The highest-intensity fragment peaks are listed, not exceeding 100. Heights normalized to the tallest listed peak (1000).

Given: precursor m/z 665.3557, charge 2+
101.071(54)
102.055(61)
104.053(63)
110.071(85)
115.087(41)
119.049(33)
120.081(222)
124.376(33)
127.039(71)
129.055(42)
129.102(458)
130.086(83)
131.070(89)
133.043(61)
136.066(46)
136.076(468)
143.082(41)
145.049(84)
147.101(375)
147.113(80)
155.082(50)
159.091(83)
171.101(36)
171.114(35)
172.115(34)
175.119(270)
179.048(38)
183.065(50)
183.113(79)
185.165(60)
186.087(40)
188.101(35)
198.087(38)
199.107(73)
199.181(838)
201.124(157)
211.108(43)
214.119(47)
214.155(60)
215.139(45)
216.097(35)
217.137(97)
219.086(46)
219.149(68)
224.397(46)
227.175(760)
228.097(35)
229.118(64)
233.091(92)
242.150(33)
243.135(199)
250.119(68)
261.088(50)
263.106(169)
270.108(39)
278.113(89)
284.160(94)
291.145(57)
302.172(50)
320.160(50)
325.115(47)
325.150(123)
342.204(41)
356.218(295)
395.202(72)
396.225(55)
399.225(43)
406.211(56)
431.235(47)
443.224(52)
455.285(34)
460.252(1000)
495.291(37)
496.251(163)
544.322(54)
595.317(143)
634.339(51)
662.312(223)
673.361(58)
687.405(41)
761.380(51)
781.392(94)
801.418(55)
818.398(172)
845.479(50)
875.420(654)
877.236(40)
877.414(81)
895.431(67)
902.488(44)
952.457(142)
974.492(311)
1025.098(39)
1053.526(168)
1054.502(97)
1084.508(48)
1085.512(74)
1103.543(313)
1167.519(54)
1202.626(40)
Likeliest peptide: LLEVGGVSDPTSR - 0.99
Modified residues: none
Formula: C56H96N16O21
Theoretical neutral mass: 1328.6936 Da
Mass error: +2.4 ppm
Intensity explained: 48%
Bond coverage: 8 of 12
Protein: IQCH-like ATP-grasp domain-containing protein (CHLRE_10g440950v5, A0A2K3DAH7)
Residues: 571-583
Observed mass: 1328.697 Da
Marked peaks: 175.119 (y1), 460.252 (y4), 662.312 (y6), 761.380 (y7), 818.398 (y8), 875.420 (y9), 974.492 (y10), 1103.543 (y11), 227.175 (b2), 356.218 (b3), 455.285 (b4), 443.224 (y4-NH3), 199.181 (a2), 171.114 (int. PT-CO), 199.107 (int. PT), 201.124 (int. EV-CO), 211.108 (int. EV-H2O), 214.119 (int. VGG), 215.139 (int. LE-CO), 229.118 (int. EV), 243.135 (int. LE), 342.204 (int. LEV), 399.225 (int. LEVG), 102.055 (E immonium)

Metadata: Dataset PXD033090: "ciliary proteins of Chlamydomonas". The biological material was derived from Chlamydomonas reinhardtii. Sample conditions: strain: 21gr (CC-1690, mt+); genotype: wild type; material: cilia. The enzyme used for digestion was trypsin. The measurements used Q Exactive HF as the mass spectrometer and HCD for fragmentation.